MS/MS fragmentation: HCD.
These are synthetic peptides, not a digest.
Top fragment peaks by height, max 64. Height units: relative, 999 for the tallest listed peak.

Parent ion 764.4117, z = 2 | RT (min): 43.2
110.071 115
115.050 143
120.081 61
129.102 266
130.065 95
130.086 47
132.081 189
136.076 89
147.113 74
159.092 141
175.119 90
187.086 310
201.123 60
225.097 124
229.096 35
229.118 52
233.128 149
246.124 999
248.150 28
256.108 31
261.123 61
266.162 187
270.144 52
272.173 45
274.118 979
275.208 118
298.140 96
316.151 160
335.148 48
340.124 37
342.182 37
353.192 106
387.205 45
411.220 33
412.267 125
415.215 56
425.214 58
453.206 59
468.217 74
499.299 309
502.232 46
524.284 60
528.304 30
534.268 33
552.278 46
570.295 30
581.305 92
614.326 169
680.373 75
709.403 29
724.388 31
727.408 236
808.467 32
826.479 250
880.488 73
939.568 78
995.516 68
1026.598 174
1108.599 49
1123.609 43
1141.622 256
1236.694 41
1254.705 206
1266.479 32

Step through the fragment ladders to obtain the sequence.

Given a precursor m/z of 764.4117 and a charge of 2+, the neutral mass equals 1526.809 Da.

Start at 19.018 (water plus a proton) and follow the y series from the C-terminus:
y1 147.113: +128.095 = K
y2 275.208: +128.095 = K
y3 412.267: +137.059 = H
y4 499.299: +87.032 = S
y5 614.326: +115.027 = D
y6 727.408: +113.082 = L/I
y7 826.479: +99.071 = V
y8 939.568: +113.089 = L/I
y9 1026.598: +87.030 = S
y10 1141.622: +115.024 = D
y11 1254.705: +113.083 = L/I
Step from the final y ion to the whole peptide (MH+): 273.11 = a gap, perhaps C(+57.02) + L/I, or S + W

b series, read from the N-terminus, beginning at a proton (1.007):
b2 274.118: +273.111 = a gap, perhaps C(+57.02) + L/I, or S + W
b3 387.205: +113.087 = L/I
b4 502.232: +115.027 = D

So far the sequence reads (273.111 Da)LDSLVLDSHKK, with masses in place of the unread parts. I and L are not distinguished.

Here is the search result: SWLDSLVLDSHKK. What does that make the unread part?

SW weighs 273.111, for the gap of 273.111.
The peptide's calculated mass is 1526.809 Da.

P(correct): 99%
Assignments:
110.071: immonium H
129.102: y1-H2O
130.086: y1-NH3
147.113: y1
159.092: immonium W
201.123: internal SL
225.097: internal SH
229.118: internal LD
246.124: a2
256.108: b2-H2O
266.162: internal HK
274.118: b2
275.208: y2
298.140: internal LDS-H2O
316.151: internal LDS
340.124: internal DSH
353.192: internal SHK
387.205: b3
412.267: y3
453.206: internal LDSH
468.217: internal DSHK
499.299: y4
502.232: b4
614.326: y5
709.403: y6-H2O
727.408: y6
808.467: y7-H2O
826.479: y7
939.568: y8
1026.598: y9
1123.609: y10-H2O
1141.622: y10
1236.694: y11-H2O
1254.705: y11